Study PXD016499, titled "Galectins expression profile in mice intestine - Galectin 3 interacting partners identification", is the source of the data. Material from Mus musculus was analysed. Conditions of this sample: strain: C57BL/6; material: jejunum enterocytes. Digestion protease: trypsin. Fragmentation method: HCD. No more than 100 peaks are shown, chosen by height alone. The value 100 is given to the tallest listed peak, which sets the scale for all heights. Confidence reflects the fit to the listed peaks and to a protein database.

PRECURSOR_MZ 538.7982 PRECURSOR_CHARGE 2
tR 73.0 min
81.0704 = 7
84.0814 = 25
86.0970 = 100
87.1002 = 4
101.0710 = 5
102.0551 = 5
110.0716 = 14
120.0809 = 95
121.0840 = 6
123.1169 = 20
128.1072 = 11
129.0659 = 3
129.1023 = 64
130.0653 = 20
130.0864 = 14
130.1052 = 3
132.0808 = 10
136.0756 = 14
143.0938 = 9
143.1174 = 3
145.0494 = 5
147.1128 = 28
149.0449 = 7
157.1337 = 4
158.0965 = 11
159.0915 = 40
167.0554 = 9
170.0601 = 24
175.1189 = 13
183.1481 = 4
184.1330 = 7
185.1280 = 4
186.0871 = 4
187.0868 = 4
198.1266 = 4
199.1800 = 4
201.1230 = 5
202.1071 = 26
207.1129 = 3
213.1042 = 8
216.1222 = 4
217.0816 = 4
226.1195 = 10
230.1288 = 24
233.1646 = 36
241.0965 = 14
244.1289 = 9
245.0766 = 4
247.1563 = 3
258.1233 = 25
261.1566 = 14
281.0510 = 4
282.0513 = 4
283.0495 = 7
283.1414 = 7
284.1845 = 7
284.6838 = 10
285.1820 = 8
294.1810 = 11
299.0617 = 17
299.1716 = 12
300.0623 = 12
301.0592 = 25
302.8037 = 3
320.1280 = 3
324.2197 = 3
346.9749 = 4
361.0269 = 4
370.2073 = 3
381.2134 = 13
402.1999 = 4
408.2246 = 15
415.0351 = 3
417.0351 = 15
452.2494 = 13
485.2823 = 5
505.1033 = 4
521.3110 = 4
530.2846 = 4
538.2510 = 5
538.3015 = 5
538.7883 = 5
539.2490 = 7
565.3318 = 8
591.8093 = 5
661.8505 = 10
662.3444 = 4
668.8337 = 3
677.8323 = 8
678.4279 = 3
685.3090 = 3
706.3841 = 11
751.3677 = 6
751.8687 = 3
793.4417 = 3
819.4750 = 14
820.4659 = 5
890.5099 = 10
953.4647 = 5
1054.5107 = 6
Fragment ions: y1 +K at 147.1128, y2 +N at 261.1566, y3 +F at 408.2246, y4 +I at 521.3110, y6 +GQ at 706.3841, y7 +L at 819.4750, y8 +A at 890.5099, b2 +WA at 258.1233, y1-H2O at 129.1023, y1-NH3 at 130.0864, y2-NH3 at 244.1289, a2 at 230.1288, parent-NH3 2+ at 530.2846, int(LGQ) at 299.1716, int(ALGQ) at 370.2073, immonium K-NH3 at 84.0814, immonium L/I at 86.0970, immonium Q at 101.0710, immonium F at 120.0809, immonium W at 159.0915, immonium L/I M+1 at 87.1002, immonium F M+1 at 121.0840, y1-H2O M+1 at 130.1052
Likeliest peptide: WALGQIFNK
Probability correct: 0.99
Chemical formula: C52H77N13O12 | Monoisotopic mass: 1075.5815 Da | Precursor mass error: +0.4 ppm | Bond coverage: 7 of 8 | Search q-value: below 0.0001 | Protein's organism: Mus musculus | Stretches of unproven order: G4-Q5
Probably co-isolated: LFGDKTC[+57.0215]DLLASFK (3+, m/z 538.94): y2 at 294.1810, y3 at 381.2134, y4 at 452.2494, y5 at 565.3318, y7 at 793.4417